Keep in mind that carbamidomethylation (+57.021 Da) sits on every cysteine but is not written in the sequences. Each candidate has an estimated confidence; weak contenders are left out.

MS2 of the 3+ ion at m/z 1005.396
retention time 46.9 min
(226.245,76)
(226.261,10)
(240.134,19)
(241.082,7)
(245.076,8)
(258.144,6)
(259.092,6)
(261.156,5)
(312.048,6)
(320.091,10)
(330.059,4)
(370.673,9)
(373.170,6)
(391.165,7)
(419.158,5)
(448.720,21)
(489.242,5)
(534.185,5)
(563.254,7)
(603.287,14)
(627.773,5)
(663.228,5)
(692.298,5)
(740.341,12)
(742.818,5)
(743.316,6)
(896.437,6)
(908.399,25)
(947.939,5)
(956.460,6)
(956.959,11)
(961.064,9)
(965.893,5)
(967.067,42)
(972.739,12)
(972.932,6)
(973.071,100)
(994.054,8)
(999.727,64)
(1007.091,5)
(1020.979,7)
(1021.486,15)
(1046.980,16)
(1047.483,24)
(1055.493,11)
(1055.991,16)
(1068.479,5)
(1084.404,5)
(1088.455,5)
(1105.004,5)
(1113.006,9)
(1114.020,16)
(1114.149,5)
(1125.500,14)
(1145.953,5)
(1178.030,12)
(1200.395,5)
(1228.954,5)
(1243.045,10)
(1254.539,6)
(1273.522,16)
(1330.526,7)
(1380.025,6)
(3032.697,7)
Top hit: EKNSVS(+79.97)DDDEPSFTEEGGDGVHNEANR (prob. 0.75); EKNS(+79.97)VSDDDEPSFTEEGGDGVHNEANR (prob. 0.10)
Annotation (best match):
- 999.727: prec-NH3+++
- 908.399: y17++
- 448.720: y8++
- 240.134: b2-H2O+
- 603.287: y5+
- 1125.500: y11+
- 972.739: prec-H3PO4+++
- 740.341: y6+
- 370.673: y6++
- 563.254: y11++
- 972.932: y18++
- 1254.539: y12+
- 743.316: y14++ isotope
- 896.437: y8+
- 258.144: b2+
- 742.818: y14++
- 1068.479: y10+
- 627.773: y12++
- 489.242: y4+
- 692.298: y13++
- 1228.954: y22++

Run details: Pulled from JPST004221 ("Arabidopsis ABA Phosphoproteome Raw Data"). Organism(s): Arabidopsis thaliana. Recorded for this sample: strain: Col-0; genotype: wild type; material: root; treatment: abscisic acid (ABA); dose: 50 µM; time: 0 min; extract: phosphopeptide enrichment (HAMMOC). Digestion: trypsin. Acquisition details: instrument Q Exactive, fragmentation HCD.